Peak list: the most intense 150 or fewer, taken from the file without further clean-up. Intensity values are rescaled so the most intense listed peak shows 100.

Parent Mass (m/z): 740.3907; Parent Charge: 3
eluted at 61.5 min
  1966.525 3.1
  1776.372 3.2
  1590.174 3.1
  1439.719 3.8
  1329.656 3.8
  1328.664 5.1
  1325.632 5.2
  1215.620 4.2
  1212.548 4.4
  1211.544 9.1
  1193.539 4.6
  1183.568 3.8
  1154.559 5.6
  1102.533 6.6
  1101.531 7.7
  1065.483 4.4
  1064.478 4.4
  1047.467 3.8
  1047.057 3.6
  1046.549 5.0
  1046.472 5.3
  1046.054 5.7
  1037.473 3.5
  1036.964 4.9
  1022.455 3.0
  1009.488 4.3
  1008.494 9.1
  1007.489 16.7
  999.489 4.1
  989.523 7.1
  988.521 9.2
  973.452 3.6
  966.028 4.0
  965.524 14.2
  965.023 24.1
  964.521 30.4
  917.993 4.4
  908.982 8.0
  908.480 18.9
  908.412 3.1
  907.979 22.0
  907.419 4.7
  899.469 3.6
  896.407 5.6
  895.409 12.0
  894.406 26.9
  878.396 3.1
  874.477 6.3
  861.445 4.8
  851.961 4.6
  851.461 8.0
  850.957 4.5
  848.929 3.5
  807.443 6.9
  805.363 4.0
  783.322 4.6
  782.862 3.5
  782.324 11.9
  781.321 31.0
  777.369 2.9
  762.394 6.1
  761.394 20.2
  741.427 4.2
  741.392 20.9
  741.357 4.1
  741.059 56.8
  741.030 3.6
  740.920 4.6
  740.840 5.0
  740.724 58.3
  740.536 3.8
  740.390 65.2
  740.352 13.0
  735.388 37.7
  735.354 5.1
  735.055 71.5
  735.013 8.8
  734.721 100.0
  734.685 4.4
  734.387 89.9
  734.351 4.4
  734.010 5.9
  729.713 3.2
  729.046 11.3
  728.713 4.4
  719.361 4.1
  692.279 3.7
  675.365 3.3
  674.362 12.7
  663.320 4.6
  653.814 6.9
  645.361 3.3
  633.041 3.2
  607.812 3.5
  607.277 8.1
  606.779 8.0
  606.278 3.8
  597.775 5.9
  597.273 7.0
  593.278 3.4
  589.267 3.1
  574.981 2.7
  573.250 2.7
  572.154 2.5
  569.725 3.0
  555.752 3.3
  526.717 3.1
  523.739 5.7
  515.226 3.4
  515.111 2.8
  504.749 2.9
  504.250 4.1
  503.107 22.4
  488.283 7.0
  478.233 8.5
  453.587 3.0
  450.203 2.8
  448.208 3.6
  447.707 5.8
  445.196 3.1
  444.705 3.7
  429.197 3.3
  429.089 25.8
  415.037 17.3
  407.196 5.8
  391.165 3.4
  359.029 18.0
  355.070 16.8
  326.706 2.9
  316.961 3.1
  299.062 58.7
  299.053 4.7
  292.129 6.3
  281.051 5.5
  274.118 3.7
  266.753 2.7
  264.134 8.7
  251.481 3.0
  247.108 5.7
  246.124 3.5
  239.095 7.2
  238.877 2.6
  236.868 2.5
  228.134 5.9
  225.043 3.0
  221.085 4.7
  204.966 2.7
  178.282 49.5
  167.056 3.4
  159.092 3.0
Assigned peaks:
  488.283 y4
  674.362 y5
  761.394 y6
  874.477 y7
  988.521 y8
  807.443 y14++
  850.957 y15++
  907.979 y16++
  964.521 y17++
  1046.054 y18++
  292.129 b2
  899.469 y16-NH3++
  274.118 b2-H2O
  589.267 b5-NH3
  1101.531 b10-NH3
  607.812 b11-NH3++
  1328.664 b12-NH3
  264.134 a2
  734.387 precursor-H2O+++
  740.390 precursor+++
  478.233 internal YLNS
  159.092 imm W
  675.365 y5 iso1
  734.721 precursor-H2O+++ iso1
  735.055 precursor-H2O+++ iso2
  735.388 precursor-H2O+++ iso3
  740.724 precursor+++ iso1
  762.394 y6 iso1
  851.461 y15++ iso1
  851.961 y15++ iso2
  908.480 y16++ iso1
  908.982 y16++ iso2
  965.023 y17++ iso1
  965.524 y17++ iso2
  966.028 y17++ iso3
  989.523 y8 iso1
  1046.549 y18++ iso1
  1047.057 y18++ iso2
  1102.533 b10-NH3 iso1
  1329.656 b12-NH3 iso1
Best candidate: QYLNSSRPTAINLSWALER (99%)
PTMs: none | Chemical formula: C98H155N29O30 | Calculated monoisotopic mass: 2218.1495 Da | Source protein: Methylthioribose-1-phosphate isomerase (mtnA, O31662) | Protein positions: 88-106 | Neutral mass: 2218.150 Da

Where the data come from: Sample organism: Bacillus subtilis subsp. subtilis str. 168. Sample details: strain: 168; material: cells, soluble proteome; treatment: in-cell crosslinking with DSSO; extract: crosslinked peptides enriched by cation exchange and size exclusion chromatography. Digestion of the proteins employed trypsin. Acquisition was done on Orbitrap Fusion Lumos.